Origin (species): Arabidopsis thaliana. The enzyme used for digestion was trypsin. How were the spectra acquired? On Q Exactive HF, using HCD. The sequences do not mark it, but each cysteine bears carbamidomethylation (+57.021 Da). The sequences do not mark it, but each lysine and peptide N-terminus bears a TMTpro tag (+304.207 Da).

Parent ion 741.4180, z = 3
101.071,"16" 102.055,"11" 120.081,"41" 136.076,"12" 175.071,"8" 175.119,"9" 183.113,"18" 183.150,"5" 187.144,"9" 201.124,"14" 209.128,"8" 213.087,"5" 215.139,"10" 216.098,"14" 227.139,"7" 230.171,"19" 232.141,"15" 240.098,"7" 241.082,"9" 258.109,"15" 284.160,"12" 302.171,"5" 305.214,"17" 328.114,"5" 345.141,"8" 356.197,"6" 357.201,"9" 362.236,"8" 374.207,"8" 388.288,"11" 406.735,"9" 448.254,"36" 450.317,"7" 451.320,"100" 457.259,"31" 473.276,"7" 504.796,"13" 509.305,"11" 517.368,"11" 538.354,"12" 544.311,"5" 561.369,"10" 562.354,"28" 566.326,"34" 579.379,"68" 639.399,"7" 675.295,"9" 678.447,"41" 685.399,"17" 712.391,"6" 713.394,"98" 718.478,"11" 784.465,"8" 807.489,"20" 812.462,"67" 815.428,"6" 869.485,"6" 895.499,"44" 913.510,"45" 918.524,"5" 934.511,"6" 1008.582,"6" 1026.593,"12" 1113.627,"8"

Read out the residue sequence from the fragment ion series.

The precursor's neutral mass is 2221.232 Da, given m/z 741.4180 and charge 3+.

We read the y series from the C-terminus, starting from water plus a proton (19.018):
y1 451.320: +432.302 = K(+304.21)
y2 579.379: +128.059 = Q
y3 678.447: +99.068 = V
y4 807.489: +129.042 = E
Subtracting the last y ion from MH+: 1414.75 = an unread stretch

Start at 1.007 (a proton) and follow the b series from the N-terminus:
b1 362.236: +361.229 = G with the terminal +304.21
b2 509.305: +147.069 = F
b3 566.326: +57.021 = G
b4 713.394: +147.068 = F
b5 812.462: +99.068 = V
b6 913.510: +101.048 = T
b7 1026.593: +113.083 = L/I
b8 1113.627: +87.034 = S

Joining the ladders at b 1113.627 and y 807.489: 302.13 = an unread stretch

From these steps alone: GFGFVTLS[302.13 Da]EVQK. Mass does not tell L from I, so L stands for either.

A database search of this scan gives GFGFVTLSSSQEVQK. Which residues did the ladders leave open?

302.13 Da is SSQ, whose residues add up to 302.123.
The whole peptide comes to 2221.224 Da, against 2221.232 measured.

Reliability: 99%
Peak annotations: 451.320 -> y(1) | 713.394 -> b(4) | 579.379 -> y(2) | 812.462 -> b(5) | 913.510 -> b(6) | 895.499 -> b(6)-H2O | 678.447 -> y(3) | 120.081 -> F immonium | 566.326 -> b(3) | 562.354 -> y(2)-NH3 | 807.489 -> y(4) | 183.113 -> internal VT-H2O | 685.399 -> a(4) | 305.214 -> cleaved tag | 101.071 -> Q immonium | 258.109 -> internal QE | 201.124 -> internal VT | 216.098 -> internal SQ | 1026.593 -> b(7) | 284.160 -> internal TLS-H2O | 102.055 -> E immonium | 509.305 -> b(2) | 215.139 -> internal TL | 561.369 -> y(2)-H2O | 187.144 -> internal TL-CO | 784.465 -> a(5) | 362.236 -> b(1) | 345.141 -> internal SQE | 1113.627 -> b(8) | 175.071 -> internal SS | 240.098 -> internal QE-H2O | 1008.582 -> b(7)-H2O | 918.524 -> y(5)-NH3 | 302.171 -> internal TLS